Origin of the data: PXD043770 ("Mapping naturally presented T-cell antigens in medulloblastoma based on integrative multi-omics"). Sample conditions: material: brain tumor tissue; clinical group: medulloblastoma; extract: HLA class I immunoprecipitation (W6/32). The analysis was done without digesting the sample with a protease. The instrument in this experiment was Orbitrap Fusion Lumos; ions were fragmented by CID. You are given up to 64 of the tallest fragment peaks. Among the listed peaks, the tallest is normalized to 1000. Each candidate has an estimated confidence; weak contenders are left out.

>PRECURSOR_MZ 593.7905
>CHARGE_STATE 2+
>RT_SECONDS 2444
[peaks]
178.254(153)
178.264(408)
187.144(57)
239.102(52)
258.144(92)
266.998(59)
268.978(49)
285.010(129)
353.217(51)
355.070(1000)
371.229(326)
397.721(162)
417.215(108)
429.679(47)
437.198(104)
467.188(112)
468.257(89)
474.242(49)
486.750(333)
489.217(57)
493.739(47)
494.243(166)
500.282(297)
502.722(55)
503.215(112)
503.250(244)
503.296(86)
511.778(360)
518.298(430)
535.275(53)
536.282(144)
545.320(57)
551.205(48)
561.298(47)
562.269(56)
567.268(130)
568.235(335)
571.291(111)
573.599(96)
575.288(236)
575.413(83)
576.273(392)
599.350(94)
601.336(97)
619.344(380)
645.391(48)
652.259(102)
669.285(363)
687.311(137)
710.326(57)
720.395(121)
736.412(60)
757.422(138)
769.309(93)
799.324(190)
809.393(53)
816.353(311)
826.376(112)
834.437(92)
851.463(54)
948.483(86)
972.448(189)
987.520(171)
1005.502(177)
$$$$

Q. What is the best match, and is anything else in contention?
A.
  KEIFTTNNGY - firm

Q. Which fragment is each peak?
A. 239.10 [y2]; 467.19 [y4]; 568.24 [y5]; 669.29 [y6]; 816.35 [y7]; 258.14 [b2]; 371.23 [b3]; 518.30 [b4]; 619.34 [b5]; 720.40 [b6]; 834.44 [b7]; 948.48 [b8]; 1005.50 [b9]; 503.25 [b9++]; 551.21 [y5-NH3]; 652.26 [y6-NH3]; 799.32 [y7-NH3]; 353.22 [b3-H2O]; 500.28 [b4-H2O]; 601.34 [b5-H2O]; 494.24 [b9-H2O++]

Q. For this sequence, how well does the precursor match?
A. Since the calculated m/z is 593.7906, the error works out to -0.1 ppm.

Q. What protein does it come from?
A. Intraflagellar transport protein 52 homolog (IFT52, Q9Y366), residues 16 to 25.

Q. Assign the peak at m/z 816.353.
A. The ion y7 accounts for m/z 816.353: the last 7 residues (FTTNNGY), charge 1+.